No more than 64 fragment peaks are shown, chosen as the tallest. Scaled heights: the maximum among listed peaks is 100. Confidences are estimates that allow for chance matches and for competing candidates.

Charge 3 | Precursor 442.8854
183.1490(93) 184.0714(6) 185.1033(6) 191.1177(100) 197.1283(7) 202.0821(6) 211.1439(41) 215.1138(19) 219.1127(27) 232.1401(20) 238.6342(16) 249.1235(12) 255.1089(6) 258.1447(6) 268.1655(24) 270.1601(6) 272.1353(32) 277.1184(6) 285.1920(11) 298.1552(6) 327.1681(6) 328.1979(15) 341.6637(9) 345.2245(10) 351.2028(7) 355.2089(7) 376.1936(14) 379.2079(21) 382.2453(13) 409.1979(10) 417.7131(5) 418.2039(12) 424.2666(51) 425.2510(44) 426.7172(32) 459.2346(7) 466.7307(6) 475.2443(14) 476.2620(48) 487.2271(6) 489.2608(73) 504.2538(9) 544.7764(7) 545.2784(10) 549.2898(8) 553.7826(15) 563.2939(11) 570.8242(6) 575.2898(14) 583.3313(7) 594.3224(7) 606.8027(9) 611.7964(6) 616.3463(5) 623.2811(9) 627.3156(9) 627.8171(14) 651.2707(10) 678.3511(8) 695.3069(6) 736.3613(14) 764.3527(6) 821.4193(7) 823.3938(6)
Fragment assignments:
m/z 379.21: y3
m/z 476.26: y4
m/z 238.63: y4^2+
m/z 563.29: y5
m/z 606.80: y11^2+
m/z 651.27: b6
m/z 764.35: b7
m/z 459.23: y4-NH3
m/z 545.28: y5-H2O
m/z 736.36: a7
Peptide call: NDAQISLSPGFR with a sodium ion in place of a proton (+21.982 Da) (unlocalised) (prob. 0.40)
Observed mass: 1325.634 Da

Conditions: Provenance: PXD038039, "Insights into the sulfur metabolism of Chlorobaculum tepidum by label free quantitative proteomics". Species of origin: Chlorobaculum tepidum TLS. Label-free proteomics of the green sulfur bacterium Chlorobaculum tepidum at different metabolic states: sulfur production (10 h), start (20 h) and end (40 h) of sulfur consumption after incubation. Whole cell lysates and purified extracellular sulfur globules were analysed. enzyme=trypsin. Fragmentation type: HCD.